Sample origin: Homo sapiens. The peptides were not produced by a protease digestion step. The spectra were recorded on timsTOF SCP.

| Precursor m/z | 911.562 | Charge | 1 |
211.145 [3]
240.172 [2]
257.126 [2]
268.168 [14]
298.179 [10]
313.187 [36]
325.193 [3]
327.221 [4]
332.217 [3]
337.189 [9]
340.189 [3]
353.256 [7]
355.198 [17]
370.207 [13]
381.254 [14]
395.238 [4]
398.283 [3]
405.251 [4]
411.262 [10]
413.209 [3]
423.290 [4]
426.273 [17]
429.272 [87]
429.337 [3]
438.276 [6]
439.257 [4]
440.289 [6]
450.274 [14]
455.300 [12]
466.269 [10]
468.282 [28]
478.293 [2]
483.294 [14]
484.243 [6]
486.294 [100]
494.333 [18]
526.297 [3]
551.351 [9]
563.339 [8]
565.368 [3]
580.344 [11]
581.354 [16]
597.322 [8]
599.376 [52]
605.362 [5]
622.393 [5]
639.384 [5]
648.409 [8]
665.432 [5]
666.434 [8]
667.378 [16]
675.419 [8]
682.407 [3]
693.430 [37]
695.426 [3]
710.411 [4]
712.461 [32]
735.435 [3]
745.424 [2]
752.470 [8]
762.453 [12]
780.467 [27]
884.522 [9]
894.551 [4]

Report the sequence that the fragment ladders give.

The precursor's neutral mass is 910.555 Da, given m/z 911.562 and charge 1+.

y series, C-terminal residue first, counted from water plus a proton (19.018):
y ion 332.217: +313.199 = an open gap
y ion 429.272: +97.055 = P
y ion 486.294: +57.022 = G
y ion 599.376: +113.082 = L/I
y ion 712.461: +113.085 = L/I
From the last y ion to the whole peptide (MH+): 199.10 = perhaps A + Q (order unknown)

b ions, from the N-terminus, starting at a proton (1.007):
b ion 313.187: +312.180 = an open gap
b ion 426.273: +113.086 = L/I
b ion 483.294: +57.021 = G
b ion 580.344: +97.050 = P
b ion 693.430: +113.086 = L/I
b ion 780.467: +87.037 = S
From the final b ion to the whole peptide (MH+ minus water): 113.08 = L/I

These steps get as far as {199.10}LLGPLSL, leaving the gaps open. Mass does not tell L from I, so L stands for either.

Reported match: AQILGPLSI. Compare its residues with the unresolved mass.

AQ weighs 199.096, for the gap of 199.10.
Calculated mass 910.549 Da; observed 910.555 Da.

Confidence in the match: firm
Peak labels: {"internal-PL": 211.15, "internal-LGP": 268.17, "internal-PLS": 298.18, "b3": 313.19, "y3": 332.22, "internal-GPLS": 355.20, "internal-ILGP": 381.25, "a4": 398.28, "y4-H2O": 411.26, "b4": 426.27, "y4": 429.27, "a5": 455.30, "b5-NH3": 466.27, "y5-H2O": 468.28, "b5": 483.29, "y5": 486.29, "b6": 580.34, "y6": 599.38, "a7": 665.43, "b7-H2O": 675.42, "b7": 693.43, "y7": 712.46, "a8": 752.47, "b8-H2O": 762.45, "b8": 780.47}